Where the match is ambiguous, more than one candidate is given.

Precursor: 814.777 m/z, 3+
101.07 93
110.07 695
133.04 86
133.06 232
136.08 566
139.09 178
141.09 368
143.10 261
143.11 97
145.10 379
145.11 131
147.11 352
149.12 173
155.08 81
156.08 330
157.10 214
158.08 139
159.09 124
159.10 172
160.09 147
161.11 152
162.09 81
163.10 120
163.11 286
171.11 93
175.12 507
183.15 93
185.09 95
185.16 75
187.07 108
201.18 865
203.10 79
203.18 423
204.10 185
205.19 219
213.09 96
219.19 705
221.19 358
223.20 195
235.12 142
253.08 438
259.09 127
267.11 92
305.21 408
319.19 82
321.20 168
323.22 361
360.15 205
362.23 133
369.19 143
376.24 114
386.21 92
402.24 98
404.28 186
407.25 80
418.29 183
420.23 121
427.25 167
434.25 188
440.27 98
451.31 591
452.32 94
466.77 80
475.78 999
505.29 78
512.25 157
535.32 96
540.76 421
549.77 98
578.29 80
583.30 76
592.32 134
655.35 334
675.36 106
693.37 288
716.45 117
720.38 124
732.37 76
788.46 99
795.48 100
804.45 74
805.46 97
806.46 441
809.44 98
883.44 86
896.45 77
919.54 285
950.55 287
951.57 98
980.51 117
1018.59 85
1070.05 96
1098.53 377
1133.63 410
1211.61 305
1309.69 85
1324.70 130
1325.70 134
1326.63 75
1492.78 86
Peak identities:
ion	m/z
y1	156.08
y3	716.45
y4 2+	427.25
y5	950.55
y5 2+	475.78
y8	1309.69
y8 2+	655.35
b1	362.23
b3	592.32
b4	693.37
b5	806.46
b6	919.54
b8	1133.63
b11	1492.78
y2-NH3	267.11
b4-H2O	675.36
internal-PHK(itraq8)Q	795.48
imm(Q)	101.07
imm(H)	110.07
Sequence: (itraq8)-GTETIIVDPFDPHK(itraq8)QH
Posterior probability: 99%
Calculated mass: 2441.3164 Da; Protein match: E3 ubiquitin-protein ligase CBL (C7M84_023712, A0A423U340); Location: 411-426; Protein's organism: Penaeus vannamei; Measured neutral mass: 2441.309 Da; Termini: one end was not made by the enzyme; Order not fixed by the main ion series: T2-E3, V7-D8, P9-D11, K14-Q15

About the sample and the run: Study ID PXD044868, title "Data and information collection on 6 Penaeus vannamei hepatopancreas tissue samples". Sample from Penaeus vannamei. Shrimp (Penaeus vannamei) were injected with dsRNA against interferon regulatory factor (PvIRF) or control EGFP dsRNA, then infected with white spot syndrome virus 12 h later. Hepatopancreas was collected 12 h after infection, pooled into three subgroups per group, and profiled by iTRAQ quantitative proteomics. Sample details: material: hepatopancreas; treatment: white spot syndrome virus infection; time: 12 h post infection. Digestion enzyme: trypsin. Mass spectrometer: Q Exactive HF.